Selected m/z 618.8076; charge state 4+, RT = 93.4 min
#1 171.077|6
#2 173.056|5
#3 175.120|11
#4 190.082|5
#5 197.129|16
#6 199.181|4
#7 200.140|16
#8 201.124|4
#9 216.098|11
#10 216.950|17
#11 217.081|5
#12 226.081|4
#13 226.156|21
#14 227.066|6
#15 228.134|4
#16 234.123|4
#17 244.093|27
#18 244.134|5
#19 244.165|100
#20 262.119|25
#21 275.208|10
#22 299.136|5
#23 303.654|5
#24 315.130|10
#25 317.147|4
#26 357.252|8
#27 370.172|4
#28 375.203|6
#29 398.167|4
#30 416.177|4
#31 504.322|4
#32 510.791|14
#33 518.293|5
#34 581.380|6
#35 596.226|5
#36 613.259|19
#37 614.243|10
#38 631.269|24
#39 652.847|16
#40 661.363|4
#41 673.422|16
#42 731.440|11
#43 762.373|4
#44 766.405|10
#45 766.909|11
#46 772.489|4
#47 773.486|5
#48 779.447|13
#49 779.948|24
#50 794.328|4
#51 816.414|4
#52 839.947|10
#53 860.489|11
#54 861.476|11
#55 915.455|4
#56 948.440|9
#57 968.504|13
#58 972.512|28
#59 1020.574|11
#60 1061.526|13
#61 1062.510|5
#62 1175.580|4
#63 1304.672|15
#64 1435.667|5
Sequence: DQATNTYFNISDNKEINFLPK (very high)
PTMs: none | Chemical formula: C110H166N28O37 | Theoretical neutral mass: 2471.1969 Da | Error: +1.8 ppm | Matched intensity: 57% | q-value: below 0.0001 | Protein: Glucosyltransferase-I (gtfB, P08987) | Residues: 1038-1058 | Organism: Streptococcus mutans
Annotation: 200.140 (internal-NI-CO), 201.124 (internal-IS), 216.098 (a2), 226.081 (b2-H2O), 226.156 (y2-H2O), 227.066 (b2-NH3), 228.134 (internal-NI), 234.123 (internal-FN-CO), 244.093 (b2), 244.165 (y2), 262.119 (internal-FN), 299.136 (internal-TNT-H2O), 315.130 (b3), 317.147 (internal-TNT), 357.252 (y3), 375.203 (internal-FNI), 398.167 (b4-H2O), 416.177 (b4), 504.322 (y4), 613.259 (b6-H2O), 614.243 (b6-NH3), 631.269 (b6), 652.847 (y11²⁺), 731.440 (y6), 766.405 (y13²⁺), 766.909 (y13²⁺ isotope), 794.328 (b7), 839.947 (y14²⁺), 860.489 (y7), 1304.672 (y11)

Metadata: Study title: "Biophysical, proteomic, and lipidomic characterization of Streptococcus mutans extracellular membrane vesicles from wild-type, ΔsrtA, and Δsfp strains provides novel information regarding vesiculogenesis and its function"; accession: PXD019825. Material from Streptococcus mutans serotype C was analysed. The digest was prepared with trypsin. Data were collected on Q Exactive HF.